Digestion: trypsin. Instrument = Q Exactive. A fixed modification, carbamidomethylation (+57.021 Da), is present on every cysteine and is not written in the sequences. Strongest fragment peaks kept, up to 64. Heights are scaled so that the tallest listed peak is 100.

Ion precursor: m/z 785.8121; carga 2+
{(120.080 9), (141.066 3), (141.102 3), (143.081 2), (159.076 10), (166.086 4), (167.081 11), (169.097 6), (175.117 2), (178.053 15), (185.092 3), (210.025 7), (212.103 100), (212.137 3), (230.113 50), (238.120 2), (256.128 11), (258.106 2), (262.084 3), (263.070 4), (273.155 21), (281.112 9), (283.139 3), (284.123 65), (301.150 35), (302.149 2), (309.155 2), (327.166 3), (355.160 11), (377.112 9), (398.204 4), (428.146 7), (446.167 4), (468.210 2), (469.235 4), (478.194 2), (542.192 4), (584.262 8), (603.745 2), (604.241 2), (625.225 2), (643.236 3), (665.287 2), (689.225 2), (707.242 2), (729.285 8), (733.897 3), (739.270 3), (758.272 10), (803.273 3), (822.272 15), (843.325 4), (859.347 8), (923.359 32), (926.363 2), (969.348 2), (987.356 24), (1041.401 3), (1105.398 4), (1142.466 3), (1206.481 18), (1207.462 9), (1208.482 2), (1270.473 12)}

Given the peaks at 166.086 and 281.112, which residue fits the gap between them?
The observed gap, 115.026, agrees with the residue mass of aspartate (D), 115.027.

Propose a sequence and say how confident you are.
{"ASAAPADPSGGM(ox)GGM(ox)DF": 0.99}

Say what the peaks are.
y1: 166.086
y2: 281.112
y3: 428.146
y5: 542.192
y6: 689.225
y8: 803.273
y10: 987.356
y13: 1270.473
b2: 159.076
b3: 230.113
b4: 301.150
b5: 398.204
b6: 469.235
b7: 584.262
y5-CH4SO: 478.194
y6-CH4SO: 625.225
y8-CH4SO: 739.270
y10-CH4SO: 923.359
y10-H2O: 969.348
b2-H2O: 141.066
b3-H2O: 212.103
b4-H2O: 283.139
a4: 273.155
int AP-CO: 141.102
int AA: 143.081
int PS-H2O: 167.081
int AP: 169.097
int PS: 185.092
int GGM(ox): 262.084
int M(ox)D: 263.070
int PAD: 284.123
int SAAP: 327.166
int APAD: 355.160
int GGM(ox)D: 377.112
int PSGGM(ox): 446.167
int PADPS: 468.210
imm F: 120.080

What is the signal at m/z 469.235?
m/z: 469.235 | Ion: b6 | Description: the first 6 residues (ASAAPA), charge 1+